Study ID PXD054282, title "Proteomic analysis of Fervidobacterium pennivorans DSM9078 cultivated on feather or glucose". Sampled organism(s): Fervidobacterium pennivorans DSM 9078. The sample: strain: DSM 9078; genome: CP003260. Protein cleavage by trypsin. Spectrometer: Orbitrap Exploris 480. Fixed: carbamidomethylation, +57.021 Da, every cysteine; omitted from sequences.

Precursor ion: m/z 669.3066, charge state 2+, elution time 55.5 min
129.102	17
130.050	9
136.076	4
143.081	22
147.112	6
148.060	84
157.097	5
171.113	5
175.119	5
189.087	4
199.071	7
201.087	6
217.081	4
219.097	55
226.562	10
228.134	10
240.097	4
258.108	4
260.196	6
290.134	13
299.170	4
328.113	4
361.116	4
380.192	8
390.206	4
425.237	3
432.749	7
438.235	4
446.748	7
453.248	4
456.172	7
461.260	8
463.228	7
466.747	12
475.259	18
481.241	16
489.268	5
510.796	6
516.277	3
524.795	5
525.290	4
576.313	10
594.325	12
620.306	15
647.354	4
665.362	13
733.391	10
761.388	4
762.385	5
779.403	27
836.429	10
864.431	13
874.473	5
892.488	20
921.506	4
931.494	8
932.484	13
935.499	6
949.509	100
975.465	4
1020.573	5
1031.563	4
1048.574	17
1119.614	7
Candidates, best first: {"ESEQMIMNDLK": 0.90}
Modifications: none | Share of listed intensity explained: 14% | Bonds covered: 7 of 10 | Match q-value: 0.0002 | Source protein: Glutamate--tRNA ligase (gltX, H9UC47) | Species: Fervidobacterium pennivorans | Stretches of unproven order: E1-S2, E3-Q4, N8-D9
Interpreted peaks:
m/z 129.102: y1-H2O
m/z 147.112: y1
m/z 189.087: a2
m/z 199.071: b2-H2O
m/z 217.081: b2
m/z 260.196: y2
m/z 328.113: b3-H2O
m/z 456.172: b4-H2O
m/z 489.268: y4
m/z 620.306: y5
m/z 733.391: y6
m/z 864.431: y7
m/z 975.465: y8-NH3